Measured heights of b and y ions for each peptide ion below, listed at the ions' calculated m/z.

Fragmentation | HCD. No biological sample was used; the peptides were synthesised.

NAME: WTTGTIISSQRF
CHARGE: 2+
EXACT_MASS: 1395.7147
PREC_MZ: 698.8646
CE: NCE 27
1210.643   25 "y11"
1109.595   100 "y10"
1008.547   45 "y9"
951.526   20 "y8"
850.478   43 "y7"
773.419   3 "b7"
737.394   94 "y6"
660.335   6 "b6"
624.310   86 "y5"
616.325   6 "b11 2+"
605.825   2 "y11 2+"
555.301   5 "y10 2+"
547.251   3 "b5"
537.278   20 "y4"
450.246   5 "y3"
446.203   2 "b4"
322.187   4 "y2"
288.134   28 "b2"
166.086   4 "y1"

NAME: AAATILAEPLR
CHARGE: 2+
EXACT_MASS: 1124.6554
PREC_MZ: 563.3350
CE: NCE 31
983.588   9 "y9"
912.551   20 "y8"
811.504   32 "y7"
698.420   100 "y6"
585.336   65 "y5"
541.334   3 "b6"
514.298   21 "y4"
428.250   8 "b5"
385.256   18 "y3"
315.166   18 "b4"
214.119   13 "b3"
175.119   3 "y1"
143.081   18 "b2"

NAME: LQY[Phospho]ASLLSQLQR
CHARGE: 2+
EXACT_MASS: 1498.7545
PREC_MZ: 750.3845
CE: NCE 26
1325.650   4 "b11"
1258.619   92 "y10"
1197.592   5 "b10"
1084.507   4 "b9"
1015.589   47 "y9"
956.449   3 "b8"
944.552   55 "y8"
869.417   21 "b7"
857.520   31 "y7"
756.333   22 "b6"
744.436   72 "y6"
693.842   30 "y11 2+"
643.249   15 "b5"
631.352   100 "y5"
629.813   3 "y10 2+"
556.217   35 "b4"
544.320   20 "y4"
485.180   46 "b3"
416.262   17 "y3"
303.178   16 "y2"
242.150   59 "b2"
175.119   14 "y1"

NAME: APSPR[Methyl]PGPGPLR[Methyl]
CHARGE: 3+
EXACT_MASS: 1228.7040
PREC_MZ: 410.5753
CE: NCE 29
707.420   8 "y7"
610.367   1 "y6"
579.841   32 "y11 2+"
553.346   2 "y5"
531.314   100 "y10 2+"
487.798   88 "y9 2+"
456.293   4 "y4"
439.272   2 "y8 2+"
399.271   3 "y3"
354.214   2 "y7 2+"
302.219   2 "y2"
277.176   2 "y5 2+"
256.129   1 "b3"
200.139   1 "y3 2+"
189.135   6 "y1"
169.097   7 "b2"

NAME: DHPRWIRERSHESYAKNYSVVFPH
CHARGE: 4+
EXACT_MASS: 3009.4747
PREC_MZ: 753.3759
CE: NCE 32
1025.012   4 "b16 2+"
962.473   5 "y8"
920.125   37 "b22 3+"
871.102   35 "b21 3+"
848.430   6 "y7"
838.079   21 "b20 3+"
805.056   14 "b19 3+"
800.398   8 "b12 2+"
776.046   11 "b18 3+"
721.691   13 "b17 3+"
685.367   11 "y6"
683.677   27 "b16 3+"
640.983   4 "y16 3+"
617.300   4 "b14 3+"
598.335   6 "y5"
545.788   4 "y9 2+"
499.266   5 "y4"
400.198   13 "y3"
253.130   100 "y2"
253.093   7 "b2"
156.077   67 "y1"

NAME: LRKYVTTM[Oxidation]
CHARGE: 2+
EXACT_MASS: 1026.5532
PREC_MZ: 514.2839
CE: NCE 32
862.515   16 "b7"
761.467   25 "b6"
758.375   2 "y6"
660.419   34 "b5"
561.351   13 "b4"
431.761   8 "b7 2+"
398.287   7 "b3"
381.237   3 "b6 2+"
368.149   8 "y3"
330.713   2 "b5 2+"
270.192   5 "b2"
267.101   49 "y2"
166.053   100 "y1"

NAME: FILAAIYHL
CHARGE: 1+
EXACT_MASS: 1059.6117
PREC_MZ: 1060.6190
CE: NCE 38
629.402   3 "b6"
616.345   3 "y5"
545.308   3 "y4"
516.318   34 "b5"
445.281   45 "b4"
432.224   22 "y3"
374.244   53 "b3"
269.161   100 "y2"
261.160   77 "b2"

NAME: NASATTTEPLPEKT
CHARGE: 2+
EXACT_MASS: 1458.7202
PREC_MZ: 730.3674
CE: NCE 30
1274.647   44 "y12"
1187.615   29 "y11"
1116.578   43 "y10"
1015.531   32 "y9"
986.479   3 "b10"
914.483   22 "y8"
813.435   9 "y7"
776.342   3 "b8"
684.393   54 "y6"
587.340   3 "y5"
546.252   2 "b6"
474.256   100 "y4"
445.204   5 "b5"
377.203   4 "y3"
344.156   6 "b4"
273.119   15 "b3"
248.160   20 "y2"
186.087   67 "b2"

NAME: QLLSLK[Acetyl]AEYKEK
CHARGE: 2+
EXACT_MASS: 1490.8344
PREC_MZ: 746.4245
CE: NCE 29
1345.736   4 "b11"
1250.699   82 "y10"
1137.615   100 "y9"
1050.583   31 "y8"
937.499   59 "y7"
767.393   69 "y6"
696.356   25 "y5"
682.395   5 "y11 2+"
625.853   34 "y10 2+"
569.311   22 "y9 2+"
567.314   30 "y4"
555.350   5 "b5"
525.795   12 "y8 2+"
442.266   12 "b4"
404.250   18 "y3"
355.234   45 "b3"
276.155   23 "y2"
242.150   78 "b2"
147.113   19 "y1"

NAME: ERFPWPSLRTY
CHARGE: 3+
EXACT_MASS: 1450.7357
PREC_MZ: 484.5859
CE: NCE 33
922.478   2 "y7"
736.399   100 "y6"
716.352   24 "b5"
639.346   45 "y5"
552.314   11 "y4"
530.272   6 "b4"
439.230   3 "y3"
433.219   63 "b3"
368.703   21 "y6 2+"
358.679   2 "b5 2+"
286.151   16 "b2"
283.129   1 "y2"
265.640   1 "b4 2+"
217.113   2 "b3 2+"
182.081   5 "y1"

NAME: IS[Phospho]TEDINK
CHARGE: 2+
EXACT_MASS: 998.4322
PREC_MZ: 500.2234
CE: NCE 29
886.355   69 "y7"
719.357   69 "y6"
618.309   58 "y5"
489.267   58 "y4"
374.240   42 "y3"
281.090   19 "b2"
261.156   100 "y2"
147.113   80 "y1"

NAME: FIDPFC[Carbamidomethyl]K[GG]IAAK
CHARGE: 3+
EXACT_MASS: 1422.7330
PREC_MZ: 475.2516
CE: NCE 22
1022.476   1 "b7"
951.508   2 "y7"
804.440   8 "y6"
780.339   2 "b6"
644.409   10 "y5"
638.840   16 "y10 2+"
620.308   4 "b5"
603.802   2 "b9 2+"
582.298   100 "y9 2+"
524.784   59 "y8 2+"
511.742   2 "b7 2+"
476.258   6 "y7 2+"
473.239   4 "b4"
402.723   6 "y6 2+"
402.271   10 "y4"
376.187   16 "b3"
322.708   1 "y5 2+"
289.187   9 "y3"
261.160   16 "b2"
218.150   7 "y2"
147.113   6 "y1"